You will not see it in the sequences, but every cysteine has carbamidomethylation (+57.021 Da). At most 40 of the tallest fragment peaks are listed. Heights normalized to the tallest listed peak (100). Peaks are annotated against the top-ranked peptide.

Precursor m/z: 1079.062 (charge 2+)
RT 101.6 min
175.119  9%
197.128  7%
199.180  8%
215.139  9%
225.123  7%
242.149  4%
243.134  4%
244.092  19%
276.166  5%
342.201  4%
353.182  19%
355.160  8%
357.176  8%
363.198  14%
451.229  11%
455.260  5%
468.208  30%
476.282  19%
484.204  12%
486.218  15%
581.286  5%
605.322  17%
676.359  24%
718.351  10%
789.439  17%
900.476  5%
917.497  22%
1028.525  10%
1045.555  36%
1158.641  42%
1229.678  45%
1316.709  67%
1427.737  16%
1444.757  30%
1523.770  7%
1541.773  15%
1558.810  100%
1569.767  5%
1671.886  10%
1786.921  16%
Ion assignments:
* 175.119 = y1 +R
* 276.166 = y2 +T
* 363.198 = y3 +S
* 476.282 = y4 +L
* 605.322 = y5 +E
* 676.359 = y6 +A
* 789.439 = y7 +L
* 917.497 = y8 +Q
* 1045.555 = y9 +Q
* 1158.641 = y10 +L
* 1229.678 = y11 +A
* 1316.709 = y12 +S
* 1444.757 = y13 +Q
* 1558.810 = y14 +N
* 1671.886 = y15 +I
* 1786.921 = y16 +D
* 243.134 = b2 +EL
* 486.218 = b4 +QD
* 900.476 = y8-NH3
* 1028.525 = y9-NH3
* 1427.737 = y13-NH3
* 1541.773 = y14-NH3
* 225.123 = b2-H2O
* 353.182 = b3-H2O
* 468.208 = b4-H2O
* 581.286 = b5-H2O
* 215.139 = a2
* 242.149 = internal-LQ
* 244.092 = internal-QD
* 357.176 = internal-LQD
Match: ELQDINQSALQQLAELSTR
Assignment confidence: 0.99
Could also be: none
Modifications: none; Chemical formula: C90H153N27O34; Explained intensity: 89%; Cleavages seen: 17 of 18; From protein: Coiled-coil domain-containing protein 39 (g.26357, A0A1B6ELZ2); Residues: 834-852; Neutral mass: 2156.109 Da

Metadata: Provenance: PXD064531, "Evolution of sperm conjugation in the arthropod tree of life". Sample conditions: organism: Cuerna striata; material: spermatostyles (pooled from several males); extract: SDS-PAGE gel slice, in-gel tryptic digest; fraction: gel slice 2. Proteins were subjected to digestion with trypsin. Which instrument? Orbitrap Fusion Lumos.